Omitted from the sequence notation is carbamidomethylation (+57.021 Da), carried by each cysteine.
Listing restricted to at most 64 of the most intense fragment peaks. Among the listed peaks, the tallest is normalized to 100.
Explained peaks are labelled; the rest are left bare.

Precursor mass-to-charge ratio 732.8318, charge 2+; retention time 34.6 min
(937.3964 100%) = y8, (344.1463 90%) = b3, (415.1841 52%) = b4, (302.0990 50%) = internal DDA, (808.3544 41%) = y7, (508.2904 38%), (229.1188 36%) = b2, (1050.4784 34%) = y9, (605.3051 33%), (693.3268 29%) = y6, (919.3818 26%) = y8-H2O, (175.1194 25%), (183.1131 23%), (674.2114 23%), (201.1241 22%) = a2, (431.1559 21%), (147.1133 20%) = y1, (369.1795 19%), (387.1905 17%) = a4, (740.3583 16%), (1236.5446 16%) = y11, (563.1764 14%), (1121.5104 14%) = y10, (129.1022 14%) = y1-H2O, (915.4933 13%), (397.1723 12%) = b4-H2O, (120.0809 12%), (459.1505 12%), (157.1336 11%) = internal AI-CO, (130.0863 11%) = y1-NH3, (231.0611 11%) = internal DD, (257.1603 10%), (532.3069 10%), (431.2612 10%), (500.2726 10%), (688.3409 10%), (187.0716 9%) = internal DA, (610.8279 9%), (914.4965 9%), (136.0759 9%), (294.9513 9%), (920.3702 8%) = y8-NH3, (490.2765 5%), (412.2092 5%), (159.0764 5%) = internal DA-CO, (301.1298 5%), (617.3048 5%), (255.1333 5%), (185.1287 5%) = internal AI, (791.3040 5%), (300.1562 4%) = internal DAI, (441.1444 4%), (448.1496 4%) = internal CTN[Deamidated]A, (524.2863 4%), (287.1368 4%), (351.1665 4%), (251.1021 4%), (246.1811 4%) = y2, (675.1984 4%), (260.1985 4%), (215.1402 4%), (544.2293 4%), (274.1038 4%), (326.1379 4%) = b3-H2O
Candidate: LDDAIEDCTN[Deamidated]AVK
Estimated probability: 99%
Modifications: deamidation on N10 | Molecular formula: C59H97N15O26S | Monoisotopic mass: 1463.6450 Da | Backbone bonds with an ion: 8 of 12 | From protein: DnaJ homolog subfamily C member 7 (DNAJC7, Q99615) | Observed mass: 1463.649 Da | Residues the ladder does not order: L1-D2, C8-A11

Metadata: Sample from Homo sapiens. The protease used was trypsin. Precursor fragmentation: HCD.